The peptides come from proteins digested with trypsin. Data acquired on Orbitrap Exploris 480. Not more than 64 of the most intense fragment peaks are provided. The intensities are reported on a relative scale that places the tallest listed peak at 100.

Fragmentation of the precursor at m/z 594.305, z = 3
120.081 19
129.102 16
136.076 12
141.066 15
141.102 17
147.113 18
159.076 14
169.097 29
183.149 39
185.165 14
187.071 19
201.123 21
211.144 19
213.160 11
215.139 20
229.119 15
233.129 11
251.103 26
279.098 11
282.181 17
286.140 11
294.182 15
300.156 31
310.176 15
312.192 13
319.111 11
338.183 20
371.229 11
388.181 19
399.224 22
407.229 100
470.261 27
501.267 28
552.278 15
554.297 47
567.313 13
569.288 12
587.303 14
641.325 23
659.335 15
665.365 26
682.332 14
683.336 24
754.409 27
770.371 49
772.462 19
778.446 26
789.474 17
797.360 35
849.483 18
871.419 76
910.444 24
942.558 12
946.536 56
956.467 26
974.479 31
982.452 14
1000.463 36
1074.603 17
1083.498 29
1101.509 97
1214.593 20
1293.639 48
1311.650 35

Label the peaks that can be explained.
147.113 y1+, 310.176 y2+, 407.229 y3+, 554.297 y4+, 683.336 y5+, 770.371 y6+, 871.419 y7+, 1000.463 y8+, 1101.509 y9+, 1214.593 y10+, 1311.650 y11+, 187.071 b2+, 300.156 b3+, 399.224 b4+, 470.261 b5+, 567.313 b6+, 129.102 y1-H2O+, 982.452 y8-H2O+, 1083.498 y9-H2O+, 1293.639 y11-H2O+, 159.076 a2+, 371.229 a4+, 141.102 AP-CO internal, 169.097 AP internal, 183.149 PI-CO internal, 185.165 IV-CO internal, 201.123 DI-CO internal, 211.144 PI internal, 213.160 IV internal, 215.139 IT internal, 229.119 DI internal, 282.181 API internal, 294.182 PIT-H2O internal, 312.192 PIT internal, 120.081 imm(F), 136.076 imm(Y)

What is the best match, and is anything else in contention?
1) ADIVAPITETSEFPYK, probability 99%